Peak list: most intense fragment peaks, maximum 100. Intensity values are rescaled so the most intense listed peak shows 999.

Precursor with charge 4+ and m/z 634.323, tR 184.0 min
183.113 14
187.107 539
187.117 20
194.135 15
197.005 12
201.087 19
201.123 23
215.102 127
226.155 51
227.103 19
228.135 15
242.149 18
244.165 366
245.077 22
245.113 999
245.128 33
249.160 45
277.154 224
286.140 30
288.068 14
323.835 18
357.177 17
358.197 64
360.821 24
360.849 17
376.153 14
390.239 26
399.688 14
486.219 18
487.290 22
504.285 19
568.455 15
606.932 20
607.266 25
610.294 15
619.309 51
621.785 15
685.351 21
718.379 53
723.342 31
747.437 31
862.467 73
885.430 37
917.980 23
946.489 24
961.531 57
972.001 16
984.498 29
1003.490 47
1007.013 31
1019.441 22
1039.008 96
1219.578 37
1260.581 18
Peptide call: DVAGLDEAKAEVM[Oxidation]EVVDFLKDPK (prob. 0.90)
Chemical formula: C111H180N26O39S; Calculated monoisotopic mass: 2533.2622 Da; Matched intensity: 40%; Bond coverage: 9 of 22; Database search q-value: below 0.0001; Protein match: ATP-dependent zinc metalloprotease FtsH (ftsH-1, Q8KG41); Residues: 198-220; Organism: Chlorobaculum tepidum; Measured neutral mass: 2533.263 Da; Order not fixed by the main ion series: D1-V2, G4-E7, A8-E11, V12-V15, F18-L19, K20-D21, P22-K23
Matched peaks:
244.165  y2 +PK
487.290  y4 +KD
747.437  y6 +FL
862.467  y7 +D
961.531  y8 +V
718.379  y12(2+)
917.980  y16(2+)
215.102  b2 +DV
286.140  b3 +A
226.155  y2-18
187.107  a2
228.135  int VAG
242.149  int AGL
357.177  int AGLD
376.153  int EVM[Oxidation]
504.285  int DFLK

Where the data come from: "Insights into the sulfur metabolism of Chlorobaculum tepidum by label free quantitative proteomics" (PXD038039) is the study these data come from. Sample source (organism): Chlorobaculum tepidum TLS. Sample details: material: whole cell lysate; time: 20 hours post incubation. enzyme=trypsin. Precursors were fragmented using HCD.